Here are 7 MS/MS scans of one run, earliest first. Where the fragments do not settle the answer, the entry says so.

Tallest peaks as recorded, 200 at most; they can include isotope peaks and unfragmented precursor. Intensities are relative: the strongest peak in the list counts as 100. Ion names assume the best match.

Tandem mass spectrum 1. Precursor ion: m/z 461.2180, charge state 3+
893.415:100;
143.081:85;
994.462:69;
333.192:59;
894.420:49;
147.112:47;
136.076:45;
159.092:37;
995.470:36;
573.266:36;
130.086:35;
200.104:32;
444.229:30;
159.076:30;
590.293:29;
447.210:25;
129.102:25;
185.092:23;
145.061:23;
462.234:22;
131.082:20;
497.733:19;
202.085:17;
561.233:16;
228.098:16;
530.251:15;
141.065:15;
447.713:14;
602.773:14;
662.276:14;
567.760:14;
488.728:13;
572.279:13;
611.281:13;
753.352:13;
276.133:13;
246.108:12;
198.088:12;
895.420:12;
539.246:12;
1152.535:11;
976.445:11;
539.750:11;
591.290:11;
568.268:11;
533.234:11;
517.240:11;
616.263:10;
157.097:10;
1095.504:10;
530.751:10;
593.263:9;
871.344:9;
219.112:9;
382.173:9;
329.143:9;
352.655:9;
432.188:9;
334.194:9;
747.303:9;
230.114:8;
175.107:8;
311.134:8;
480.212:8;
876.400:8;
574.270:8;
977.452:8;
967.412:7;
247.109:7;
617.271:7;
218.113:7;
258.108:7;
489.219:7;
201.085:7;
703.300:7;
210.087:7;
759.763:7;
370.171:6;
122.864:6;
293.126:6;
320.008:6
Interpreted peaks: -
Candidate peptides: not identified
Neutral mass: 1380.632 Da

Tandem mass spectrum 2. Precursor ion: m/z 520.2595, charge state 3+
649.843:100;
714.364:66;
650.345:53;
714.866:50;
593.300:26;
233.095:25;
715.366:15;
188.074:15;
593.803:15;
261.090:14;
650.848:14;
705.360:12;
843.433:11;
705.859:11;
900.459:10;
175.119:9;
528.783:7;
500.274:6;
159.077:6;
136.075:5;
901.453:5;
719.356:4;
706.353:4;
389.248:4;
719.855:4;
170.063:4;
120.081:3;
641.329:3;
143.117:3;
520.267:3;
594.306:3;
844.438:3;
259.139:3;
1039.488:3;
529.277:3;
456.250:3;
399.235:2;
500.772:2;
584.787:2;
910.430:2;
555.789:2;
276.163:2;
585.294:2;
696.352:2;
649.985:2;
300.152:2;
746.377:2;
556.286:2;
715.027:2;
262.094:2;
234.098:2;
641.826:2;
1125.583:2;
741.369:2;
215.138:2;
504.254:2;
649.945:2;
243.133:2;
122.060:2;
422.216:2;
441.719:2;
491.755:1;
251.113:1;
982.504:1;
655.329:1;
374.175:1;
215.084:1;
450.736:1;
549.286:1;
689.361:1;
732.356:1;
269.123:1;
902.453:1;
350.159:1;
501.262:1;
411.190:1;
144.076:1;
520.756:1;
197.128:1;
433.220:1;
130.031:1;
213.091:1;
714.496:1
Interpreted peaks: {"175.119": "y1", "197.128": "int(IT-H2O)", "215.138": "int(IT)", "233.095": "a2", "234.098": "a2 isotope", "243.133": "int(EL)", "259.139": "y2-NH3", "261.090": "b2", "262.094": "b2 isotope", "276.163": "y2", "300.152": "int(LE(+57.02))", "350.159": "b5-NH3++", "374.175": "b3", "389.248": "y3", "422.216": "y8++", "491.755": "y9-NH3++", "500.274": "y9++", "500.772": "y9++ isotope", "501.262": "y4-NH3", "584.787": "y10-NH3++", "585.294": "int(ELE(+57.02)R)", "593.300": "y10++", "593.803": "y10++ isotope", "594.306": "y10++ 2nd isotope", "641.329": "y11-NH3++", "641.826": "y11-NH3++ isotope", "649.843": "y11++", "650.345": "y11++ isotope", "650.848": "y11++ 2nd isotope", "689.361": "y6", "705.360": "y12-H2O++", "705.859": "y12-H2O++ isotope", "714.364": "y12++", "714.866": "y12++ isotope", "715.366": "y12++ 2nd isotope", "746.377": "y7", "843.433": "y8", "844.438": "y8 isotope", "982.504": "y9-NH3"}
Candidate peptides:
- MELE(+57.02)RPGGNEITR | 0.70
- anything else | 0.30
Neutral mass: 1557.757 Da

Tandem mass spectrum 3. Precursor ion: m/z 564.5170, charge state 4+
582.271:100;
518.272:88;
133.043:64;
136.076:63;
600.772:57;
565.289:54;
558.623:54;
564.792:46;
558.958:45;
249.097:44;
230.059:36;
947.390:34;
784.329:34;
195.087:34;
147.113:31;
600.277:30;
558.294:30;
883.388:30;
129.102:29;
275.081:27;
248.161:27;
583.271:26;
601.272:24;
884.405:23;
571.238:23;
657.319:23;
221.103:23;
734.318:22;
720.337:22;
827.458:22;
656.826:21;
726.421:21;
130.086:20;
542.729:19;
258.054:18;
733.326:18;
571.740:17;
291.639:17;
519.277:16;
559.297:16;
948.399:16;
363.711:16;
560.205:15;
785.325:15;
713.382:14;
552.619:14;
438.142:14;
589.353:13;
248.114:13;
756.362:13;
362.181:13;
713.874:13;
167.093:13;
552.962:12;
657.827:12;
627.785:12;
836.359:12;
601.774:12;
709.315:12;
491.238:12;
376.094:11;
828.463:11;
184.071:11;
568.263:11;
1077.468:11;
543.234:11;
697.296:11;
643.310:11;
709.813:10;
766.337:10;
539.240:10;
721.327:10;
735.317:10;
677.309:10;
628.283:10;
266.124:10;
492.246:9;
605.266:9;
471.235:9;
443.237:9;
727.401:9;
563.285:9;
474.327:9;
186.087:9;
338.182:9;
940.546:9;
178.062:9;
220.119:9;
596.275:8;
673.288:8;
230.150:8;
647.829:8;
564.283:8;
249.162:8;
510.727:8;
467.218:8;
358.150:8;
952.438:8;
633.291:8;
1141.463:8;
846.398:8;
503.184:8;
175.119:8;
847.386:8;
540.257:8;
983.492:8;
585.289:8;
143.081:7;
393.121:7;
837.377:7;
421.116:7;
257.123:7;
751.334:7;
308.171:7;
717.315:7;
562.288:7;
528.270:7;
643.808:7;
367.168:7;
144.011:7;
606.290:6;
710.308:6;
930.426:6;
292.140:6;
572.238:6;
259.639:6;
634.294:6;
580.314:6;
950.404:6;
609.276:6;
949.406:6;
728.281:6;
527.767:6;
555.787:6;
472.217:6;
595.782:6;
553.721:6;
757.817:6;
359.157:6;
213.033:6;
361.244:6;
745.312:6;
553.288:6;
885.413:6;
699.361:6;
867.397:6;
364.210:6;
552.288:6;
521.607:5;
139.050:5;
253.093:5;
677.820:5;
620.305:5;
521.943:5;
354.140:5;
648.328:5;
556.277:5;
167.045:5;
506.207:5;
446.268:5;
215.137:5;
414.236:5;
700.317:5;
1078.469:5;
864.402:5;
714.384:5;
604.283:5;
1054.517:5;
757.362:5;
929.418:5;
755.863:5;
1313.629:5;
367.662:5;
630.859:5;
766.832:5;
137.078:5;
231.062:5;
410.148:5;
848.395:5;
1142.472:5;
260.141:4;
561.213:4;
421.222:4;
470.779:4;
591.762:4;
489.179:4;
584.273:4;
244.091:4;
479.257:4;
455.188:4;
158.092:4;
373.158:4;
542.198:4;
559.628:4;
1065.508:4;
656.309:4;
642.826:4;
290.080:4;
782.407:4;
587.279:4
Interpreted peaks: {"129.102": "y1-H2O", "130.086": "y1-NH3", "133.043": "Imm-C(cam)", "143.081": "b2", "147.113": "y1", "455.188": "b5-NH3", "472.217": "b5", "491.238": "y4", "527.767": "y10++", "528.270": "y10++ isotope", "562.288": "y5", "568.263": "b6-NH3", "585.289": "b6", "620.305": "y12++", "633.291": "y18+++", "755.863": "y15++", "756.362": "y7", "757.362": "y7 isotope", "847.386": "b17++", "867.397": "y8-NH3", "884.405": "y8", "885.413": "y8 isotope", "983.492": "y9", "1054.517": "y10"}
Candidate peptides:
- AATNNLC(+57.02)EAANAAVQGHASQEK | 0.85
- anything else | 0.15
Error: -0.3 ppm | Intensity explained: 12% | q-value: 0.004 | From protein: Talin-1 (TLN1, Q9Y490) | Taxon: Homo sapiens | Neutral mass: 2254.039 Da | Residues whose order the peaks leave open: T3-N4, E8-A10, N11-A12, G16-H17, S19-E21

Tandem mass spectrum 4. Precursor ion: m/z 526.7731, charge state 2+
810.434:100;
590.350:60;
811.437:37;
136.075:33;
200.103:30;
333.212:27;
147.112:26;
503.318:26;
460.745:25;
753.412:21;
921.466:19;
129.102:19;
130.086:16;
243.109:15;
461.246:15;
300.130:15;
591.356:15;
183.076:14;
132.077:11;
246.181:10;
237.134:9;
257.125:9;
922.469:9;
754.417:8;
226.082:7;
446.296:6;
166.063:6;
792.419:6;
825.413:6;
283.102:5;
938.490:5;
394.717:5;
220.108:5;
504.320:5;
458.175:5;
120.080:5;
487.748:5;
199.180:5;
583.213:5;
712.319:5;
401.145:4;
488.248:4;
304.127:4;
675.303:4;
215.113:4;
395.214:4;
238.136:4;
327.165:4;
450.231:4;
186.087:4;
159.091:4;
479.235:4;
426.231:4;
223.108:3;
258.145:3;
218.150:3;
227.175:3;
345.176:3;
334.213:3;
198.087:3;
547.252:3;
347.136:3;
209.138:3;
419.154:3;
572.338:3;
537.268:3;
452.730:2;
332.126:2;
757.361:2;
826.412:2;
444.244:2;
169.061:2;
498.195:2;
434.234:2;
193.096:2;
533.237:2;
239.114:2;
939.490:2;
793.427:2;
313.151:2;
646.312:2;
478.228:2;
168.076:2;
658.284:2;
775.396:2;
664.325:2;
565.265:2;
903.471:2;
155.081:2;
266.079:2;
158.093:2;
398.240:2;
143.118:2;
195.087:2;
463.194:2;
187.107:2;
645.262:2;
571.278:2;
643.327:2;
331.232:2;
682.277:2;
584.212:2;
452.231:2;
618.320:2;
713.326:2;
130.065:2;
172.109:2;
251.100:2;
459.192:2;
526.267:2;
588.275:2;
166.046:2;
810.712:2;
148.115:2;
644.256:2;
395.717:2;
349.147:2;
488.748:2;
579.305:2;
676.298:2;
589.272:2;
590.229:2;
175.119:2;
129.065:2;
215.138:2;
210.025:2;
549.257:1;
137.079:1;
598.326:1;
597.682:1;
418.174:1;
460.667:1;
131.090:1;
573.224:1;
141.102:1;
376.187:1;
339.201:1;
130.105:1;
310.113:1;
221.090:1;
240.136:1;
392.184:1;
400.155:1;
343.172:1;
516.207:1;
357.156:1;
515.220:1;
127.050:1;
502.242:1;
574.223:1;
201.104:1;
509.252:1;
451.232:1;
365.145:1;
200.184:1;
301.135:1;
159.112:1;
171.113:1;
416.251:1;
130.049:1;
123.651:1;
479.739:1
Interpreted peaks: {"129.102": "y1-H2O", "130.086": "y1-NH3", "131.090": "y1-NH3 isotope", "136.075": "Imm-Y", "137.079": "Imm-Y isotope", "143.118": "int(GL-CO)", "147.112": "y1", "148.115": "y1 isotope", "158.093": "int(QG-CO)", "159.112": "int(SV-CO)", "171.113": "int(GL)", "186.087": "int(QG)", "187.107": "int(SV)", "193.096": "int(GY-CO)", "215.113": "a2", "221.090": "int(GY)", "223.108": "int(YS-CO)", "226.082": "b2-NH3", "240.136": "int(SGL-H2O)", "243.109": "b2", "246.181": "y2", "251.100": "int(YS)", "258.145": "int(SGL)", "283.102": "b3-NH3", "300.130": "b3", "301.135": "b3 isotope", "333.212": "y3", "334.213": "y3 isotope", "345.176": "int(SGLS)", "365.145": "int(GYSG)", "446.296": "y4", "460.745": "y9-H2O++", "461.246": "y9-H2O++ isotope", "463.194": "b4", "503.318": "y5", "504.320": "y5 isotope", "572.338": "y6-H2O", "590.350": "y6", "591.356": "y6 isotope", "753.412": "y7", "754.417": "y7 isotope", "792.419": "y8-H2O", "793.427": "y8-H2O isotope", "810.434": "y8", "811.437": "y8 isotope", "921.466": "y9-NH3", "922.469": "y9-NH3 isotope", "938.490": "y9", "939.490": "y9 isotope"}
Candidate peptides:
- (+43.01)-AQGYSGLSVK | 0.80
- anything else | 0.20
Neutral mass: 1051.532 Da

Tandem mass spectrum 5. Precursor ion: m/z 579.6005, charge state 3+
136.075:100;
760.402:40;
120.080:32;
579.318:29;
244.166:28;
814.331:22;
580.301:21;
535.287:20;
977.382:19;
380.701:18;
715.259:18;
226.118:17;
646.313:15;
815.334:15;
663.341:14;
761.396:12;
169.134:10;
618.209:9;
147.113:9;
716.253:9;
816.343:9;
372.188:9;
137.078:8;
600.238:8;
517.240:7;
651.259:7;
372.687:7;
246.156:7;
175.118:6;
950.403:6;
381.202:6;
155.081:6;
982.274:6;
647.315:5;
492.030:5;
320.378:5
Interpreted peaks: {"120.080": "Imm-F", "136.075": "Imm-Y", "137.078": "Imm-Y isotope", "147.113": "y1", "169.134": "a2", "226.118": "int(PQ)", "244.166": "y2", "372.188": "y7-NH3++", "372.687": "y7-NH3++ isotope", "380.701": "y7++", "381.202": "y7++ isotope", "517.240": "int(PQFGS)", "535.287": "y5", "618.209": "int(PM(+15.99)EED)", "646.313": "y6-NH3", "647.315": "y6-NH3 isotope", "663.341": "y6", "715.259": "int(PPM(+15.99)EED)", "760.402": "y7", "814.331": "b7", "815.334": "b7 isotope", "816.343": "b7 2nd isotope", "977.382": "b8"}
Candidate peptides:
- VPPM(+15.99)EEDYPQFGSPK | 0.75
- VP(+15.99)PMEEDYPQFGSPK | 0.05
- VPP(+15.99)MEEDYPQFGSPK | 0.05
The doubt is over which residue is modified.
From protein: Alpha-2-antiplasmin (SERPINF2, P08697) | Taxon: Homo sapiens | Neutral mass: 1735.780 Da

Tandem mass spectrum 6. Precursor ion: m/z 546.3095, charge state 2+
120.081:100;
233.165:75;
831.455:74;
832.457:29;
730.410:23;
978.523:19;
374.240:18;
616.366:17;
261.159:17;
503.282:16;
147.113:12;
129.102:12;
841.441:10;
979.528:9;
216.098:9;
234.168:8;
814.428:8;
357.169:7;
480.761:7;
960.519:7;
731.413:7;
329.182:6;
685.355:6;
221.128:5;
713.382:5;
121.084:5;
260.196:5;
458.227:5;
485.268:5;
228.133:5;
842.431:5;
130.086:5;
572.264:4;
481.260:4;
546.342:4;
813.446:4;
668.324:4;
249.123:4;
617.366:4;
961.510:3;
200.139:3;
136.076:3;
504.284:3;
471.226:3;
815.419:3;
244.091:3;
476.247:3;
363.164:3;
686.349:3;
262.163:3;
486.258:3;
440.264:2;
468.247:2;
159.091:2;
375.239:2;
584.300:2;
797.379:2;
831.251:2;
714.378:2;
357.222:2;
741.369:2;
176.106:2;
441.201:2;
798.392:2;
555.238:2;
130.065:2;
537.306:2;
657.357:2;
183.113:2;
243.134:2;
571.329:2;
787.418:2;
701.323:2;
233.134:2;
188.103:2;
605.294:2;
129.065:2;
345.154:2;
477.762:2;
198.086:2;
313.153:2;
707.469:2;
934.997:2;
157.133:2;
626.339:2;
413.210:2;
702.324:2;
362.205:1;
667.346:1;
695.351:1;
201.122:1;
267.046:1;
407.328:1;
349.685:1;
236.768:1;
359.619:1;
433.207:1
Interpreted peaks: {"120.081": "Imm-F", "121.084": "Imm-F isotope", "129.102": "y1-H2O", "130.086": "y1-NH3", "147.113": "y1", "188.103": "int(TN-CO)", "198.086": "int(TN-H2O)", "200.139": "int(NL-CO)", "216.098": "int(TN)", "221.128": "int(FT-CO)", "228.133": "int(NL)", "233.165": "a2", "234.168": "a2 isotope", "243.134": "int(LE)", "244.091": "int(EN)", "249.123": "int(FT)", "260.196": "y2", "261.159": "b2", "262.163": "b2 isotope", "329.182": "int(TNL)", "345.154": "int(FTN-H2O)", "362.205": "b3", "363.164": "int(FTN)", "374.240": "y3", "458.227": "int(TNLE)", "476.247": "b4", "480.761": "y8-H2O++", "481.260": "y8-H2O++ isotope", "485.268": "y4-H2O", "486.258": "y4-NH3", "503.282": "y4", "504.284": "y4 isotope", "537.306": "prec-H2O++", "616.366": "y5", "617.366": "y5 isotope", "713.382": "y6-NH3", "730.410": "y6", "731.413": "y6 isotope", "813.446": "y7-H2O", "814.428": "y7-NH3", "831.455": "y7", "832.457": "y7 isotope", "960.519": "y8-H2O", "978.523": "y8", "979.528": "y8 isotope"}
Candidate peptides:
- LFTNLENLK | 0.99
Error: +2.0 ppm | Intensity explained: 81% | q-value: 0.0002 | From protein: Platelet glycoprotein V (GP5, P40197) | Taxon: Homo sapiens | Neutral mass: 1090.604 Da | Residues whose order the peaks leave open: none

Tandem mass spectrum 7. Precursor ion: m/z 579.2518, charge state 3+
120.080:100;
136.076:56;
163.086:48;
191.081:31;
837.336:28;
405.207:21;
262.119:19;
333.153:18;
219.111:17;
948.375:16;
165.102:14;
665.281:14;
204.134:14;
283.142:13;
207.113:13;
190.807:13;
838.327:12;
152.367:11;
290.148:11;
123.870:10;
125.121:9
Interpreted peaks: {"120.080": "Imm-F", "136.076": "Imm-Y", "163.086": "a1", "191.081": "b1", "204.134": "y2", "262.119": "b2", "333.153": "b3", "405.207": "y4", "665.281": "y6", "837.336": "y8", "948.375": "y9-NH3"}
Candidate peptides:
- (+43.01)-FAAYFQQGDMESNGK | 0.85
- anything else | 0.15
Error: +1.6 ppm | Intensity explained: 75% | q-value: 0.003 | From protein: Glucose-6-phosphate isomerase (GPI, P06744) | Taxon: Homo sapiens | Neutral mass: 1734.734 Da | Residues whose order the peaks leave open: Y4-Q7, G8-D9, M10-E11, S12-N13, G14-K15

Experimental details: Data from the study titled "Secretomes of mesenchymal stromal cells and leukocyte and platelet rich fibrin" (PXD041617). The sample is from Homo sapiens. Experimental condition: material: L-PRF conditioned medium; extract: conditioned medium, 3 kDa ultrafiltration. Enzymatic digestion was performed using trypsin. For these measurements the instrument was LTQ Orbitrap Elite and fragmentation was done by HCD.